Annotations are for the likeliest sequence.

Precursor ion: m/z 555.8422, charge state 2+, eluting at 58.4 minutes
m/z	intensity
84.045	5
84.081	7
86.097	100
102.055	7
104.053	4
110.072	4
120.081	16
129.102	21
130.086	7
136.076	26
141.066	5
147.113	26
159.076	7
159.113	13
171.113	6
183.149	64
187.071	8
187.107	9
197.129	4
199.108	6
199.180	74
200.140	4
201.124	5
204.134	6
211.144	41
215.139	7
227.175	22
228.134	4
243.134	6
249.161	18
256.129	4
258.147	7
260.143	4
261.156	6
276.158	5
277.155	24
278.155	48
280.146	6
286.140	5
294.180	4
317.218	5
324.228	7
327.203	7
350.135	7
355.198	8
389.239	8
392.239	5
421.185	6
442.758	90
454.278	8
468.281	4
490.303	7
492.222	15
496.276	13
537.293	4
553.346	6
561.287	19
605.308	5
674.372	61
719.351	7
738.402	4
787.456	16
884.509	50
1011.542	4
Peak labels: L/I immonium (86.097); y(8)^2 (442.758); a(2) (199.180); int IP-CO (183.149); y(6) (674.372); y(8) (884.509); int IP (211.144); y(1) (147.113); b(2) (227.175); y(1)-H2O (129.102); y(5) (561.287); y(7) (787.456); int PIIGD (496.276); y(3) (389.239); K-NH3 immonium (84.081); y(1)-NH3 (130.086); E immonium (102.055); int IE-CO (215.139); b(3) (324.228); y(2)-H2O (258.147); int IE (243.134); int IG (171.113); y(2) (276.158); int IGD (286.140); E-H2O immonium (84.045)
Best candidate: IIPIIGDIEK
Probability: 0.99
Other candidates: none in contention
Modifications: none
Error: +0.2 ppm
Neutral mass: 1109.670 Da

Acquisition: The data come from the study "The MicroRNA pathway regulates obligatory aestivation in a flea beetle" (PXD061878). Organism of origin: Psylliodes chrysocephalus. Recorded for this sample: material: whole body, adult females (pool of 4). Enzyme: trypsin. Tandem mass spectra were obtained on Q Exactive by means of HCD fragmentation.